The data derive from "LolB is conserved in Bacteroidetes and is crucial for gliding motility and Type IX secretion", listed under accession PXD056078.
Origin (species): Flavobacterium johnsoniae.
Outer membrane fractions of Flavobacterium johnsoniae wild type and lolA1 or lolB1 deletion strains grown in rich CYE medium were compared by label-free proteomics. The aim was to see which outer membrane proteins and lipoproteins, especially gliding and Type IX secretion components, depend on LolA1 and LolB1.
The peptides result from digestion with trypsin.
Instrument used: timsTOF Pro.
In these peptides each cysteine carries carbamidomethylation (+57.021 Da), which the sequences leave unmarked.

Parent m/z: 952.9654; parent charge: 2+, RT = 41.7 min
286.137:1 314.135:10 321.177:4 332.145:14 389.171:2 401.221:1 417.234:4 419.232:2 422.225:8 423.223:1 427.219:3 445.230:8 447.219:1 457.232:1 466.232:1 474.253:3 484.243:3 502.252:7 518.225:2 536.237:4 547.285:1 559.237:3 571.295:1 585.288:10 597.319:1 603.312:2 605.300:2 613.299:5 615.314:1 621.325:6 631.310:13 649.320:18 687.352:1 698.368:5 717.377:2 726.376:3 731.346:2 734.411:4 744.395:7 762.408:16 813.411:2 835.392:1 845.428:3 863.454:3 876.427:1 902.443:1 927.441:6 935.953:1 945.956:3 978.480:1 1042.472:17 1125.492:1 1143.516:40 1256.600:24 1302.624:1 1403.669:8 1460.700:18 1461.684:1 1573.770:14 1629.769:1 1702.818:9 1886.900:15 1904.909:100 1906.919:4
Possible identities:
1) TTEIGFITDNDLYTSSK: 99%
Mods: none
Formula: C83H129N19O32
Error: +5.8 ppm
Cleavages seen: 13 of 16
From protein: Lipid A deacylase LpxR family protein (SAMN05444388_111132, A0A1M5TH62)
Location: 25-41
Species: Flavobacterium johnsoniae
Marked peaks:
321.177,y3
422.225,y4
585.288,y5
698.368,y6
927.441,y8
1042.472,y9
1143.516,y10
1256.600,y11
1403.669,y12
1460.700,y13
1573.770,y14
1702.818,y15
902.443,y16(2+)
332.145,b3
445.230,b4
502.252,b5
649.320,b6
762.408,b7
863.454,b8
978.480,b9
314.135,b3-H2O
427.219,b4-H2O
484.243,b5-H2O
631.310,b6-H2O
744.395,b7-H2O
1302.624,b12-H2O
417.234,a4
474.253,a5
621.325,a6
734.411,a7
1904.909,precursor
419.232,internal GFIT